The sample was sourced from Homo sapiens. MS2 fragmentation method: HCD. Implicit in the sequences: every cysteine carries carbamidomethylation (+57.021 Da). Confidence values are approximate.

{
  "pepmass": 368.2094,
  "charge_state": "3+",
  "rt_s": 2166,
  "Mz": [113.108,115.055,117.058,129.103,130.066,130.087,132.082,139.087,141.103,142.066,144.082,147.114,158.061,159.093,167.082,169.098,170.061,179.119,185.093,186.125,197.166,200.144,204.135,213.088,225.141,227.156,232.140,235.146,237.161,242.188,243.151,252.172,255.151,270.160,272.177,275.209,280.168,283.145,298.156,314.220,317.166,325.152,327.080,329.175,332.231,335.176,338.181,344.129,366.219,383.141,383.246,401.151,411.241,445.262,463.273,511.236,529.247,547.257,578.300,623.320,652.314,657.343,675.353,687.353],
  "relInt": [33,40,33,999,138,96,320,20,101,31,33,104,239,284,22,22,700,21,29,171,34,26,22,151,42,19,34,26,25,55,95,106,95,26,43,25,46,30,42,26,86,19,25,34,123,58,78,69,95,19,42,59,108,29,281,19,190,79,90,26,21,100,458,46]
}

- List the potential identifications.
  WLKPDMGKK (confidence 99%)

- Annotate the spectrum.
  129.10 [y1-H2O]; 675.35 [y6]; 159.09 [immonium W]; 463.27 [y4]; 529.25 [PDMGK internal]; 332.23 [y3]; 411.24 [b3-NH3]; 147.11 [y1]; 657.34 [y6-H2O]; 130.09 [y1-NH3]; 578.30 [y5]; 317.17 [MGK internal]; 338.18 [y6^2+]; 344.13 [PDM internal]; 401.15 [PDMG internal]; 272.18 [a2]; 232.14 [y4^2+]; 329.18 [y6-H2O^2+]; 445.26 [y4-H2O]; 314.22 [y3-H2O]; 623.32 [b5-NH3]; 275.21 [y2]

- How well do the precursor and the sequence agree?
  A theoretical m/z of 368.2074 puts the error at +5.3 ppm.

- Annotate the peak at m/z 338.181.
  Peak at m/z 338.181, assigned y6^2+: the last 6 residues (PDMGKK), charge 2+.